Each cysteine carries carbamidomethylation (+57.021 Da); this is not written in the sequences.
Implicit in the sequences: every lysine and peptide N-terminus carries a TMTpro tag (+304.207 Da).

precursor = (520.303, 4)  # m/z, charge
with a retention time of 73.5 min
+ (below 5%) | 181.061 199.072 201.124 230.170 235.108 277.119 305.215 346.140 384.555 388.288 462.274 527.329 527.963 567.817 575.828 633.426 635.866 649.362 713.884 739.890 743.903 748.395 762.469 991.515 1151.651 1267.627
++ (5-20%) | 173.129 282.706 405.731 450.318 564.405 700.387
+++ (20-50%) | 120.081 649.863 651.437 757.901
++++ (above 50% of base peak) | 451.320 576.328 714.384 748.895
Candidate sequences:
* HRPDLLDFESLK (prob. 99%)
Modifications: only the fixed ones
Elemental formula: C82[13C]14H154N20[15N]4O26
Explained intensity: 89%
Bonds covered: 7 of 11
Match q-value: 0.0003
Labelled peaks: 451.320 y1, 576.328 b7^2, 714.384 b9^2, 748.895 b10-18^2, 649.863 b8^2, 757.901 b10^2, 120.081 imm F, 651.437 y3, 173.129 internal SL-28, 564.405 y2, 405.731 b4^2, 282.706 y2^2, 462.274 b5^2, 384.555 b7^3, 305.215 cleaved tag, 201.124 internal SL, 1151.651 b7, 633.426 y3-18, 277.119 internal FE, 567.817 b7-17^2, 762.469 y4-18

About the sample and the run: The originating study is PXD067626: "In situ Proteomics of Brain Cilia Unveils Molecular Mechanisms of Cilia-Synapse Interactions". Biological source: Mus musculus. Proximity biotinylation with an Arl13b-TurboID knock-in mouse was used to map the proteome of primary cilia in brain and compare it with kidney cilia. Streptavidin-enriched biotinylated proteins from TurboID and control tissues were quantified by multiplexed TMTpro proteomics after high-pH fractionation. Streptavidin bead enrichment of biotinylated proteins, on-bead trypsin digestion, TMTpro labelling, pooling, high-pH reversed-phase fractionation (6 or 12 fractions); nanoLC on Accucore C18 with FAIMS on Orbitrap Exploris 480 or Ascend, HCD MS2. Experimental condition: extract: streptavidin-enriched biotinylated proteins; fraction: fraction 7. Proteolytic enzyme: trypsin. Acquired with HCD fragmentation.